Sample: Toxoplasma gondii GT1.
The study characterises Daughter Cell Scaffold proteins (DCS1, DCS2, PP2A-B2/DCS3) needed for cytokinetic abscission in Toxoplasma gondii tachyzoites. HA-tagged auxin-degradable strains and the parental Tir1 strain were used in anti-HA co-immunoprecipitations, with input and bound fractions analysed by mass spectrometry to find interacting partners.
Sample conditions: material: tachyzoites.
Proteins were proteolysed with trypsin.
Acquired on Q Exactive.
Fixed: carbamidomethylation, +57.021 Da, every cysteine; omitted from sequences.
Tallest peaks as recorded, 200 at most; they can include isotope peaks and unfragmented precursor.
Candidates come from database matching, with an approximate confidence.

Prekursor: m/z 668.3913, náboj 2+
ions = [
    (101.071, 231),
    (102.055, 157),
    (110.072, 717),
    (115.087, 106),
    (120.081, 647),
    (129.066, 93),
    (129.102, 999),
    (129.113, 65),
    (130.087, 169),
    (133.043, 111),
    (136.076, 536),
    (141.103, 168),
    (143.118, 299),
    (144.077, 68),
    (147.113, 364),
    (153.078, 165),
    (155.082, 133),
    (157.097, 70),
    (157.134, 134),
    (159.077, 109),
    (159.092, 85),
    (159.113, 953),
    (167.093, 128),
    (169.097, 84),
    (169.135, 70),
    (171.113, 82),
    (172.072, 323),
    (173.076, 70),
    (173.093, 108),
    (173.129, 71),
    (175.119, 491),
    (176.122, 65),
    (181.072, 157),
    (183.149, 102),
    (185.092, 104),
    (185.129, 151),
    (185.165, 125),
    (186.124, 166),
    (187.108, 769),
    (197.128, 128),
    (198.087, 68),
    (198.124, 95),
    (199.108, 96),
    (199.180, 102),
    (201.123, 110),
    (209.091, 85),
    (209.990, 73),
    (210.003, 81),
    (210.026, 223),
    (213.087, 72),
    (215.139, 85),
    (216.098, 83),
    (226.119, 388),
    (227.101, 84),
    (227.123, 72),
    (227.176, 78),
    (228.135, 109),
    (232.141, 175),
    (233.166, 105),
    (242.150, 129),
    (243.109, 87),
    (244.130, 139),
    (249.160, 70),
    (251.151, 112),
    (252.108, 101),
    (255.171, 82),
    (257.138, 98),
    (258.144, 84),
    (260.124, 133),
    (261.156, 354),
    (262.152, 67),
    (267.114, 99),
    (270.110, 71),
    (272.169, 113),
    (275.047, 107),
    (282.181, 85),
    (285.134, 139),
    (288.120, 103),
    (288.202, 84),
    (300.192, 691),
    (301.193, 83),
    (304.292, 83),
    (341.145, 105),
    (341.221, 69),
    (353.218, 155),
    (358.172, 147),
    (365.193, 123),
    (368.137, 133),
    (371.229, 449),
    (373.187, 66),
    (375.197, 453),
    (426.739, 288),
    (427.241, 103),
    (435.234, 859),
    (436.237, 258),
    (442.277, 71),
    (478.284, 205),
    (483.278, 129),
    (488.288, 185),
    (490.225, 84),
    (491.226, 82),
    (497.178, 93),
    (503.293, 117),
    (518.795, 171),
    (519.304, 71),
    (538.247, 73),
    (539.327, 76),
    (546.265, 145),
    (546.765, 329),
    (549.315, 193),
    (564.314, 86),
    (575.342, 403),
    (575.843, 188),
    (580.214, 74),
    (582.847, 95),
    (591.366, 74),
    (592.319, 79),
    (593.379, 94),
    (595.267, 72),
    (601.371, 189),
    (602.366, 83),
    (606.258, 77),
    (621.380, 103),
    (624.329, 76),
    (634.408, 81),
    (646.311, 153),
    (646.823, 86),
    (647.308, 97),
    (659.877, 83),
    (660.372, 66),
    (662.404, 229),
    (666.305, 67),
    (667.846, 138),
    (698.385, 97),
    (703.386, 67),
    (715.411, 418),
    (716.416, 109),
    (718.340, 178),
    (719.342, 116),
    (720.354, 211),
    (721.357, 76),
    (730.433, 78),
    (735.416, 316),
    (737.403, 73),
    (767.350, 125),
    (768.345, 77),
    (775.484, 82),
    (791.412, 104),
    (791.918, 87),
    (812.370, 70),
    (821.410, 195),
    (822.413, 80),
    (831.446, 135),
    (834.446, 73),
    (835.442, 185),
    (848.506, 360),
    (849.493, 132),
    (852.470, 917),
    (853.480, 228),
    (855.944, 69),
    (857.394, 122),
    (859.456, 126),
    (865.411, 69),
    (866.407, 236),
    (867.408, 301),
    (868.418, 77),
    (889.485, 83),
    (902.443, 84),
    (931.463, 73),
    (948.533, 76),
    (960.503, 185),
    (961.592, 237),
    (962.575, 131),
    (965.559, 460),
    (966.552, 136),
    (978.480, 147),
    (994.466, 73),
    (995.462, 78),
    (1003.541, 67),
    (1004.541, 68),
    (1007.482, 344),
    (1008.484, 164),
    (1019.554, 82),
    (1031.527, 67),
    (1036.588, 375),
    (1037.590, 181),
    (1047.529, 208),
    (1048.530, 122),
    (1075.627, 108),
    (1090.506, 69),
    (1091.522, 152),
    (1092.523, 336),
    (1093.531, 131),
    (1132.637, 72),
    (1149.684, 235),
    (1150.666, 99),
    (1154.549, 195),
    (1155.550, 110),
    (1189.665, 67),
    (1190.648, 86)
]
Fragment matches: y1-H2O at 129.102; a2 at 159.113; y7 at 852.470; b2 at 187.108; imm. H at 110.072; b3 at 300.192; y8 at 965.559; y3 at 375.197; b4 at 371.229; y6 at 715.411; y10++ at 575.342; y9 at 1036.588; y1 at 147.113; b8 at 848.506; y2 at 261.156; b7 at 735.416; y7++ at 426.739; b9 at 961.592; y10 at 1149.684; y7 iso1 at 853.480; y5 at 601.371; y10++ iso1 at 575.843; y7-NH3 at 835.442; y4 at 488.288; y9 iso1 at 1037.590; y9++ at 518.795; y1-NH3 at 130.087; b4-H2O at 353.218; int. LA at 185.129; y3-NH3 at 358.172; y2-NH3 at 244.130; int. LA-CO at 157.134; y8++ at 483.278; int. LHN at 365.193; int. LH at 251.151; int. NL at 228.135; y6 iso1 at 716.416; b10 at 1075.627; b6 at 621.380; y7++ iso1 at 427.241; int. LI-CO at 199.180; int. HN at 252.108; y6-NH3 at 698.385; a6 at 593.379; b3-H2O at 282.181; b2-H2O at 169.097; precursor-NH3++ at 659.877; b3 iso1 at 301.193; y9-NH3 at 1019.554; int. LI at 227.176; y8-NH3 at 948.533; y10-NH3 at 1132.637; int. NLI at 341.221; b11 at 1189.665
Top hit: SVLALHNLINNK
Conf.: 99%
Other possibilities: none close
Mods: none
Precursor error: +0.8 ppm
Intensity explained: 42%
Backbone bonds with an ion: 10 of 11
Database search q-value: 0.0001
Protein's organism: Toxoplasma gondii
Neutral mass: 1334.768 Da